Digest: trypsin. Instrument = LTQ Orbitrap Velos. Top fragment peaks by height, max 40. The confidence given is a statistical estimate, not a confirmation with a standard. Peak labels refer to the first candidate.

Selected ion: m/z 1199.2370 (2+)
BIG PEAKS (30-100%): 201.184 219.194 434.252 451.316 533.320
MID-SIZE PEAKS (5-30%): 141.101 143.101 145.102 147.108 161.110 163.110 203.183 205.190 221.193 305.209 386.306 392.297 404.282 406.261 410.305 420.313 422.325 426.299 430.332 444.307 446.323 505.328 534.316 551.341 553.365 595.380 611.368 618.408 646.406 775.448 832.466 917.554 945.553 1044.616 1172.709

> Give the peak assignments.
434.252 is b1, 533.320 is b2, 451.316 is y1, 832.466 is b5, 775.448 is b4, 945.553 is b6, 646.406 is b3, 305.209 is tag ion, 1044.616 is b7, 505.328 is a2, 406.261 is a1, 917.554 is a6, 618.408 is a3

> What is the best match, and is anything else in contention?
(+304.21)-EVIEGIVK(+304.21)EELVK(+304.21)
How sure: 99%
Could also be: none

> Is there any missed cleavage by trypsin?
1, located after K8.